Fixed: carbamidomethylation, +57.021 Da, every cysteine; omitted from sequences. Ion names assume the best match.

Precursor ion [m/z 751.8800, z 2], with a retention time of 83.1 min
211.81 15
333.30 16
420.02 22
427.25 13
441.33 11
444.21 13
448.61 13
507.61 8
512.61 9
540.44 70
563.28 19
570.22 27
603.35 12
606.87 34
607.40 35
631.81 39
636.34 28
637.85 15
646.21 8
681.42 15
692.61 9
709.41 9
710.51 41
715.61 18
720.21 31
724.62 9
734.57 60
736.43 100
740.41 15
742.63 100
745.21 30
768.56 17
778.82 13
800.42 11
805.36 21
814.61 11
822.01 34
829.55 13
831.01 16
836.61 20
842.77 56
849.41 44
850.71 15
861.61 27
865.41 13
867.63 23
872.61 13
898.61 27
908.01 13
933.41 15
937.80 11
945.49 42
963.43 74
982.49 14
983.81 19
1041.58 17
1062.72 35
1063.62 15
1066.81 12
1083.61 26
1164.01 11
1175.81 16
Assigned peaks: {"333.30": "y3", "420.02": "y4", "636.34": "y6", "849.41": "y8", "963.43": "y9", "1062.72": "y10", "1175.81": "y11", "637.85": "y12^2", "441.33": "b4", "540.44": "b5", "768.56": "b7", "867.63": "b8", "982.49": "b9", "1083.61": "b10", "742.63": "p-18^2", "1063.62": "y10 isotope"}
Leading candidate: IDVLVNNVDTSEGK
Estimated confidence: secure
Runners-up: none close
PTMs: none; Error: -11.3 ppm; Bonds covered: 10 of 13; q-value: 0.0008; Protein match: 2-[hydroxy(Phenyl)methyl]-succinyl-CoA DH, subunit C (bhsC, A0A975BW92); Position in protein: 84-97; Species: Desulfonema magnum; Precursor neutral mass: 1501.745 Da; Order not shown by the fragments: I1-D2, E12-K14

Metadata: The specimen is from Desulfonema magnum str. Montpellier. The sample: material: cells; medium: benzoate; extract: whole-cell lysate, in-solution tryptic digest (shotgun). Enzyme: trypsin. Instrument: Bruker Daltonics amaZon series. Fragments were measured at unit resolution, so match them within 0.5 m/z.